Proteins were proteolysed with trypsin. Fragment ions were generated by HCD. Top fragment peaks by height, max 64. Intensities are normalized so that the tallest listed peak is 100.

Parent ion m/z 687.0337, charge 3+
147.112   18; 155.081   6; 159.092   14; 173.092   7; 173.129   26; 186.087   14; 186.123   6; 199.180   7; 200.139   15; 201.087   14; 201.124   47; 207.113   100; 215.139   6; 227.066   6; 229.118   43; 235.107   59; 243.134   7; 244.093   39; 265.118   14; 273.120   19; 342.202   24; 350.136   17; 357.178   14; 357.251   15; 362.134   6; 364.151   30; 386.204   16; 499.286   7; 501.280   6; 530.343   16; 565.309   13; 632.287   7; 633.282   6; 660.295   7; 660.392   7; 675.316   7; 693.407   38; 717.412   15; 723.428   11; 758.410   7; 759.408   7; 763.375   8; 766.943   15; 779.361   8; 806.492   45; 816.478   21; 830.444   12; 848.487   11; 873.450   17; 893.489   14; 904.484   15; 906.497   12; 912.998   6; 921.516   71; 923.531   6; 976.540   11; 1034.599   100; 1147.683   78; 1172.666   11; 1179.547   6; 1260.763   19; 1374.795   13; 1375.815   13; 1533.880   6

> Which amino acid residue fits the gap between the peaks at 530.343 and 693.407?
Gap: 163.064 | Match: tyrosine (Y) | Residue mass: 163.063

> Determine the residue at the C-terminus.
K (lysine).

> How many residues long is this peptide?
Number of residues: 17.

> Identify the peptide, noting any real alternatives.
YAEYSANLLLDIYNLRK (99%)

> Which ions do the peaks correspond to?
m/z 147.112: y1
m/z 173.092: internal AE-CO
m/z 186.087: internal AN
m/z 200.139: y3-NH3++
m/z 201.087: internal AE
m/z 201.124: internal LD-CO
m/z 207.113: a2
m/z 229.118: internal LD
m/z 235.107: b2
m/z 273.120: internal SAN
m/z 342.202: internal LLD
m/z 364.151: b3
m/z 386.204: internal SANL
m/z 530.343: y4
m/z 693.407: y5
m/z 723.428: y12++
m/z 766.943: y13++
m/z 806.492: y6
m/z 848.487: y14++
m/z 904.484: y7-NH3
m/z 912.998: y15++
m/z 921.516: y7
m/z 1034.599: y8
m/z 1147.683: y9
m/z 1260.763: y10
m/z 1374.795: y11

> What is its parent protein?
Adventurous gliding motility protein U (AZI86_10310, A0A150WSN9, Bdellovibrio bacteriovorus), residues 627 to 643 (shared; other genes: 1).